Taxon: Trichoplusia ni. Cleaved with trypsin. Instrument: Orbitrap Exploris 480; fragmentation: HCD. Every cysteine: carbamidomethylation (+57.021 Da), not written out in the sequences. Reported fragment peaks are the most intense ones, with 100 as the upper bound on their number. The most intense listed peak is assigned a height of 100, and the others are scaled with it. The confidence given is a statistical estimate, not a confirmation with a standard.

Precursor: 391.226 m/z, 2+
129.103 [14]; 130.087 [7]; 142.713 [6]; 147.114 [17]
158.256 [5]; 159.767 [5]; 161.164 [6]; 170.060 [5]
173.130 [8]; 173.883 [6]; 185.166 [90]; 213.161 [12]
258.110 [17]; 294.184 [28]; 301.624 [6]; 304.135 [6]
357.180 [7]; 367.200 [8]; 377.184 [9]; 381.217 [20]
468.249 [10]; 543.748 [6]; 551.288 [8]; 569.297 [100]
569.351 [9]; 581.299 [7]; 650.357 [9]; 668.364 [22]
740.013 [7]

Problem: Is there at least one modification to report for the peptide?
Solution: No modifications to list.

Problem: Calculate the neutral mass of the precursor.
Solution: Applying (m/z − 1.00728) × 2 yields 780.437 Da.

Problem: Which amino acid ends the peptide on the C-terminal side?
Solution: K (lysine).

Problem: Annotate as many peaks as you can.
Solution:
y1 +K: 147.11
y2 +F: 294.18
y3 +S: 381.22
y4 +S: 468.25
y5 +T: 569.30
y6 +V: 668.36
b2 +LV: 213.16
y1-18: 129.10
y1-17: 130.09
y5-18: 551.29
y6-18: 650.36
a2: 185.17

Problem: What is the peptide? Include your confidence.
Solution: LVTSSFK
Conf.: 99%

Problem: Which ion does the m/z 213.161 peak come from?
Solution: The signal at m/z 213.161 is annotated b2: the first 2 residues (LV), charge 1+.

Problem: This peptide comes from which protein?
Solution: Lysosomal Pro-X carboxypeptidase (LOC113501510, A0A7E5WDH8), residues 192 to 198.

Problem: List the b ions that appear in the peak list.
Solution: b2.

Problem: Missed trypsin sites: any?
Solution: Count: 0.